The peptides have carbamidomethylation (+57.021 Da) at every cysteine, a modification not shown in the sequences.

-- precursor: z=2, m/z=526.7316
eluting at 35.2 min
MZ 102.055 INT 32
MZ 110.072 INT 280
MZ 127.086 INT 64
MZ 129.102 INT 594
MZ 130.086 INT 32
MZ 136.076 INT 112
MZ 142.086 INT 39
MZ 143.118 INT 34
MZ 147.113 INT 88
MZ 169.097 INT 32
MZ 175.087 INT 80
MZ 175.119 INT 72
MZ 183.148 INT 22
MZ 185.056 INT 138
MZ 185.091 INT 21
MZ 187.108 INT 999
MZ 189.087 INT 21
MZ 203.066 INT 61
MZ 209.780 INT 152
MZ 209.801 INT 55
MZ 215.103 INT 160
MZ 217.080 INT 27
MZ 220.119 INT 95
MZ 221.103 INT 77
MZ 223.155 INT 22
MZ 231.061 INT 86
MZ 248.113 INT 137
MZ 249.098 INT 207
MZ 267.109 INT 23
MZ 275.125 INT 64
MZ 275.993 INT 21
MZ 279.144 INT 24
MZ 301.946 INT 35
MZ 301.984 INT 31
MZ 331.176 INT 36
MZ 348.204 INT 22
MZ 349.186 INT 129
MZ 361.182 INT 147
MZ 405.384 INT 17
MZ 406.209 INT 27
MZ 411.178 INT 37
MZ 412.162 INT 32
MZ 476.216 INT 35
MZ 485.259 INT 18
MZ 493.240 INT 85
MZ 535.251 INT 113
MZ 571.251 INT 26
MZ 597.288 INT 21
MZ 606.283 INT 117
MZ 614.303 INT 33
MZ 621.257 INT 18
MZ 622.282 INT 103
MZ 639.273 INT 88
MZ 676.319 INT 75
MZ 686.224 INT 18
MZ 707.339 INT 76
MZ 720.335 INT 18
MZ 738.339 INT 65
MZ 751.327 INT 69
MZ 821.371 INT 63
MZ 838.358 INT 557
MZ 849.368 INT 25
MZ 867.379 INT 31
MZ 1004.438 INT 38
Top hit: DVSEESGW[Oxidation]K
Estimated confidence: highly likely, 90%
Not ruled out: n/a
Elemental formula: C44H65N11O19
Precursor mass error: +2.7 ppm
Share of listed intensity explained: 48%
Backbone bonds with an ion: 7 of 8
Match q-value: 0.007
Observed mass: 1051.449 Da
Residues the ladder does not order: D1-V2
Explained peaks: 102.055 E immonium, 129.102 y1-18, 130.086 y1-17, 147.113 y1, 187.108 a2, 215.103 b2, 331.176 y2-18, 349.186 y2, 406.209 y3, 476.216 y4-17, 493.240 y4, 622.282 y5, 751.327 y6, 838.358 y7

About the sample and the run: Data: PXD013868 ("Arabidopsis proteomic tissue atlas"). The sample was taken from Arabidopsis thaliana. Enzymatic digestion was performed using trypsin. Fragmentation: HCD; instrument: Q Exactive HF.